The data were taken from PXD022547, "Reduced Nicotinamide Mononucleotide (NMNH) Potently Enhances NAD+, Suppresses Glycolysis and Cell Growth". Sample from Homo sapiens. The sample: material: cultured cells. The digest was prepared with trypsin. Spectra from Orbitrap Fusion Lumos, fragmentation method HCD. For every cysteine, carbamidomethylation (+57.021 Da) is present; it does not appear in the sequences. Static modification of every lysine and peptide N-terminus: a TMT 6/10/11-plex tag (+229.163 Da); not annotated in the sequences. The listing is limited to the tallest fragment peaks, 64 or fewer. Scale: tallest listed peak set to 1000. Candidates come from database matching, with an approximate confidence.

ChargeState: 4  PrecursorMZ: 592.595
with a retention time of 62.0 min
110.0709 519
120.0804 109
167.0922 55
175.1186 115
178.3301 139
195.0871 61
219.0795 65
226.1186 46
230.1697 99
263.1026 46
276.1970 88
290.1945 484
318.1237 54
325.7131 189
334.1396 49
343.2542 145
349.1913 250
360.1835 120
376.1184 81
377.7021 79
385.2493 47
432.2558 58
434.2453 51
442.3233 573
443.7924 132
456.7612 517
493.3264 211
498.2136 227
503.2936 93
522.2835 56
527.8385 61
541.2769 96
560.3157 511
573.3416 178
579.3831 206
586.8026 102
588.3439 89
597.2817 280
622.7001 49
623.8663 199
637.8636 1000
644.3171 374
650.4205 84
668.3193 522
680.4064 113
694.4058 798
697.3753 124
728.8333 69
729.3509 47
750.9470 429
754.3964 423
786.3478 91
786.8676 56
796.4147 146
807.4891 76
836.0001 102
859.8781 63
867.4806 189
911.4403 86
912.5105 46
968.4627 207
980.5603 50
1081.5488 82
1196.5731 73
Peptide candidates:
* GKLEVCELLLGHGAAVSR, 99%
Modifications: only the fixed ones; Cleavages seen: 12 of 17; Source protein: Protein TANC1 (TANC1, Q9C0D5); Protein positions: 1090-1107; Taxon: Homo sapiens
Peak labels:
* 110.07 = imm(H)
* 167.09 = int GH-28
* 175.12 = y(1)
* 195.09 = int GH
* 230.17 = tag ion
* 349.19 = y(7)^2+
* 377.70 = y(8)^2+
* 432.26 = y(4)
* 434.25 = y(9)^2+
* 443.79 = b(4)^2+
* 493.33 = b(5)^2+
* 503.29 = y(5)
* 560.32 = y(6)
* 573.34 = b(6)^2+
* 588.34 = precursor-17^4+
* 637.86 = b(7)^2+
* 694.41 = b(8)^2+
* 697.38 = y(7)
* 750.95 = b(9)^2+
* 754.40 = y(8)
* 807.49 = b(10)^2+
* 836.00 = b(11)^2+
* 867.48 = y(9)
* 980.56 = y(10)